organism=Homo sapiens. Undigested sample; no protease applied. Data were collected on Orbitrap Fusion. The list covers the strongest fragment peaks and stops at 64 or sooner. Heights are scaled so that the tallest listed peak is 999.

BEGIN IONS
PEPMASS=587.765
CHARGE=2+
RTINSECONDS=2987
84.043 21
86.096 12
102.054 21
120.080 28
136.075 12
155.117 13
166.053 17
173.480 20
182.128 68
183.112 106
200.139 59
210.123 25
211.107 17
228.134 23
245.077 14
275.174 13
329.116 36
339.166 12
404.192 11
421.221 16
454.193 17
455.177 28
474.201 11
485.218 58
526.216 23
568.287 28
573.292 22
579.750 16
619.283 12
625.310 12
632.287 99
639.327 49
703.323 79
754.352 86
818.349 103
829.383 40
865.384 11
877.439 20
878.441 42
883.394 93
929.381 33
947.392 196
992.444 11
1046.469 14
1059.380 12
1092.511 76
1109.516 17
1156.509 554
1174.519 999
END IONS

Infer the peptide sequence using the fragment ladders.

A precursor at m/z 587.765 with charge 2+ means a neutral mass of 1173.515 Da.

y ladder (C-terminus first), start = water + proton (19.018):
y1 166.053: +147.035 = M(+15.99)
y2 329.116: +163.063 = Y
y3 485.218: +156.102 = R
y4 632.287: +147.069 = F
y5 703.323: +71.036 = A
y6 818.349: +115.026 = D
y7 947.392: +129.043 = E
y8 1046.469: +99.077 = V
Mass difference, last y ion to MH+: 128.05 = Q

The sequence assigned to this spectrum is QVEDAFRYM[+15.9949], and its computed mass is 1173.512 Da.

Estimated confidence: 99%
Assigned peaks: 84.043 imm(E-H2O) | 102.054 imm(E) | 120.080 imm(F) | 136.075 imm(Y) | 166.053 y1 | 200.139 a2 | 210.123 b2-H2O | 211.107 b2-NH3 | 228.134 b2 | 329.116 y2 | 339.166 b3-H2O | 421.221 y3-CH4SO | 454.193 b4-H2O | 455.177 b4-NH3 | 474.201 y7²⁺ | 485.218 y3 | 526.216 b5-NH3 | 568.287 y4-CH4SO | 632.287 y4 | 639.327 y5-CH4SO | 703.323 y5 | 754.352 y6-CH4SO | 818.349 y6 | 829.383 b7-NH3 | 883.394 y7-CH4SO | 929.381 y7-H2O | 947.392 y7 | 992.444 b8-NH3 | 1046.469 y8 | 1174.519 p